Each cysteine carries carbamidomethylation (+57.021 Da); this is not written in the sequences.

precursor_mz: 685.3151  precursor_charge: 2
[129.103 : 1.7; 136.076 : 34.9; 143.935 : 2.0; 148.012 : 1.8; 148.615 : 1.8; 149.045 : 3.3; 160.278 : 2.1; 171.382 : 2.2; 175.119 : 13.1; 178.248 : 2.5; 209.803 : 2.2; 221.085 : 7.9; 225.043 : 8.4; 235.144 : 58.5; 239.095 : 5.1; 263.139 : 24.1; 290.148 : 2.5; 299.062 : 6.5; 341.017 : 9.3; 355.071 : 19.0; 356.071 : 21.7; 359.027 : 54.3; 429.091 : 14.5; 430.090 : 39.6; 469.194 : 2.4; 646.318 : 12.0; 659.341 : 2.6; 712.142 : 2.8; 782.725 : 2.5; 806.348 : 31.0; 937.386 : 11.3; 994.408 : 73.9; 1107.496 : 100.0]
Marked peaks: y1 +R (175.12) | y2 +D (290.15) | y5 +ENI (646.32) | y6 +C (806.35) | y7 +M (937.39) | y7^2 (469.19) | y8 +G (994.41) | y9 +L (1107.50) | b2 +YV (263.14) | a2 (235.14) | Y immonium (136.08)
Putative IDs:
1. YVLGMCENIDR	99%
Molecular formula: C57H92N16O19S2
Theoretical neutral mass: 1368.6166 Da
Share of listed intensity explained: 63%
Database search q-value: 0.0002
Source protein: peptidylprolyl isomerase (LOC113509019, A0A7E5X637)
Precursor neutral mass: 1368.616 Da
Residues whose order the peaks leave open: Y1-V2, E7-I9

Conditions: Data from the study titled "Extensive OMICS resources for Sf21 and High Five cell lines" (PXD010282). Species listed for the study: Spodoptera frugiperda and Trichoplusia ni. Sample details: strain: High Five; material: cells; extract: tryptic peptides, high pH reversed-phase prefractionated; method: MaxQuant Andromeda peak list, HCD FTMS. Digestion protease: trypsin. Fragment peaks have been charge-reduced to 1+ wherever their charge could be determined.